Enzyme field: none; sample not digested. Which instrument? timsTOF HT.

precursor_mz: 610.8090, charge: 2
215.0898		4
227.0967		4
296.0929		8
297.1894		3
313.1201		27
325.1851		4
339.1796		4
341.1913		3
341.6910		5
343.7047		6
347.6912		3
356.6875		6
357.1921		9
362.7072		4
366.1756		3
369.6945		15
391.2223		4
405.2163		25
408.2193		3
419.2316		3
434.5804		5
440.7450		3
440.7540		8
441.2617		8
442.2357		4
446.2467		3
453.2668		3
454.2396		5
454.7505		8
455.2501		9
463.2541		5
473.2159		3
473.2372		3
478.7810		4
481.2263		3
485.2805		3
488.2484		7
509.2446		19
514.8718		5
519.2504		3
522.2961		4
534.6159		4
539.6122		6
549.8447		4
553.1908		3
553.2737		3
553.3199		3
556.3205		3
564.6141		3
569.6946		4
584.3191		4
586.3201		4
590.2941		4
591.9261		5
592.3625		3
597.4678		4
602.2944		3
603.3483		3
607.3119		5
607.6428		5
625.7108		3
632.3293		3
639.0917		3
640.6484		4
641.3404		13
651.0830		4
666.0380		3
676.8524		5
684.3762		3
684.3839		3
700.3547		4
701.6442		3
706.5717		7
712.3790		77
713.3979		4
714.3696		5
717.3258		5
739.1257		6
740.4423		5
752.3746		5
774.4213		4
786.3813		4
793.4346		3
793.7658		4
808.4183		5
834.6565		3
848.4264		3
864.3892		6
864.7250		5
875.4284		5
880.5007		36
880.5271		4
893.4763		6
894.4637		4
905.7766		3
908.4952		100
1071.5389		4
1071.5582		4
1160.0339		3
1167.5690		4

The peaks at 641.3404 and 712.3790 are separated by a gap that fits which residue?
The interval measures 71.0386 and matches alanine (A), residue mass 71.0371.

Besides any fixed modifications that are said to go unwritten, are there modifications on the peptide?
No modifications to list.

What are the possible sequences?
- AERVGAGAPVYM: 99%

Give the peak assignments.
* 908.4952 = b10
* 712.3790 = b8
* 880.5007 = a10
* 313.1201 = y2
* 405.2163 = b9++
* 509.2446 = y4
* 641.3404 = b7
* 357.1921 = b3
* 455.2501 = b10++ 13C
* 454.7505 = b10++
* 356.6875 = b8++
* 325.1851 = int(GAPV)
* 584.3191 = b6
* 339.1796 = b3-H2O
* 1071.5582 = b11
* 684.3762 = a8
* 347.6912 = b8-H2O++
* 602.2944 = precursor-NH3++
* 556.3205 = a6

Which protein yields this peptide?
Histone H2A type 2-A (Hist2h2aa1, Q6GSS7), residues 41 to 52; it is shared, with other genes numbering 2.